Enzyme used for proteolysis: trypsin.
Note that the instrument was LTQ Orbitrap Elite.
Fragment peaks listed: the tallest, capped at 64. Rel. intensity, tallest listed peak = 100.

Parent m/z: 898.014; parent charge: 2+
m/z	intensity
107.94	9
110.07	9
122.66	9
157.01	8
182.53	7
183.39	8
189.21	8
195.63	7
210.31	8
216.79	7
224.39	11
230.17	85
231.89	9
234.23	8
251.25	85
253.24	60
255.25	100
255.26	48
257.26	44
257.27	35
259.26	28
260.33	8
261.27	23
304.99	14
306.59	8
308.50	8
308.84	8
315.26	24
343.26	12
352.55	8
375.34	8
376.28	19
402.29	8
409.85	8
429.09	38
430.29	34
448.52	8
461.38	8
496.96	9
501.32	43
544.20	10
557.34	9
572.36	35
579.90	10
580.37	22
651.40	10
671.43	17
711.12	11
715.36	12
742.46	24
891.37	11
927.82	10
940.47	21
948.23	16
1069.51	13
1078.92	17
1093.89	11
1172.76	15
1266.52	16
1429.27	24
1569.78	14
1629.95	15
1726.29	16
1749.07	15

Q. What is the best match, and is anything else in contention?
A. [TMT6plex]-LSAAVALC[Carbamidomethyl]EAGFK[TMT6plex]
Certainty: very strong, 99%

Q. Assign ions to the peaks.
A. 230.17 whole tag | 501.32 b3 | 572.36 b4 | 430.29 b2 | 315.26 a1 | 742.46 b6 | 580.37 y3 | 940.47 y6 | 376.28 y1 | 671.43 b5 | 343.26 b1 | 651.40 y4 | 402.29 a2

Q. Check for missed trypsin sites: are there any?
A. None were missed.